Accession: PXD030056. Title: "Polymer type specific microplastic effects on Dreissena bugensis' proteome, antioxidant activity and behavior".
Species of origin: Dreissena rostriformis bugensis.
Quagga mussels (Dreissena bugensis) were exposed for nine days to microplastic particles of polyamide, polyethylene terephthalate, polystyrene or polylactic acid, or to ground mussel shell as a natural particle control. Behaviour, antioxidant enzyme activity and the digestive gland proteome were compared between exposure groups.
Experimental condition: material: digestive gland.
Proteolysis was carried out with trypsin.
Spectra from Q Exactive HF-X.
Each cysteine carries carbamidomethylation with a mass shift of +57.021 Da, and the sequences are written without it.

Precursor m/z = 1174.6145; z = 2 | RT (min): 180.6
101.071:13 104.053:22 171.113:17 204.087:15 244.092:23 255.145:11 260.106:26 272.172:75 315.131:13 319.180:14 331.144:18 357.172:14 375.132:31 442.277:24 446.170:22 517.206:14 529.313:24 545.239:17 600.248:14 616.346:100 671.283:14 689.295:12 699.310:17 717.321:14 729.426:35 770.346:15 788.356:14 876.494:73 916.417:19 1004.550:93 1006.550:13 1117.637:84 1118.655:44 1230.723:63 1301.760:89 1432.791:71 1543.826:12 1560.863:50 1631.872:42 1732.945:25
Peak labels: 101.071 [imm Q] | 104.053 [imm M] | 171.113 [b2] | 244.092 [int(QD)] | 255.145 [y2-NH3] | 260.106 [int(MQ)] | 272.172 [y2] | 315.131 [int(QDA)] | 331.144 [int(AMQ)] | 375.132 [int(MQD)] | 442.277 [y4] | 446.170 [int(AMQD)] | 529.313 [y5] | 545.239 [b5] | 616.346 [y6] | 699.310 [b7-H2O] | 717.321 [b7] | 729.426 [y7] | 770.346 [b8-H2O] | 788.356 [b8] | 876.494 [y8] | 916.417 [b9] | 1004.550 [y9] | 1117.637 [y10] | 1230.723 [y11] | 1301.760 [y12] | 1432.791 [y13] | 1543.826 [y14-NH3] | 1560.863 [y14] | 1732.945 [y16]
Call: VAMQDATAQMALLQFISSGLPR
Confidence in the match: 99%
Runners-up: nothing close
Modifications: none
Molecular formula: C102H170N28O31S2
Calculated mass: 2347.2028 Da
Share of listed intensity explained: 85%
Precursor neutral mass: 2347.214 Da
Order not shown by the fragments: V1-A2, M3-D5, G19-L20, P21-R22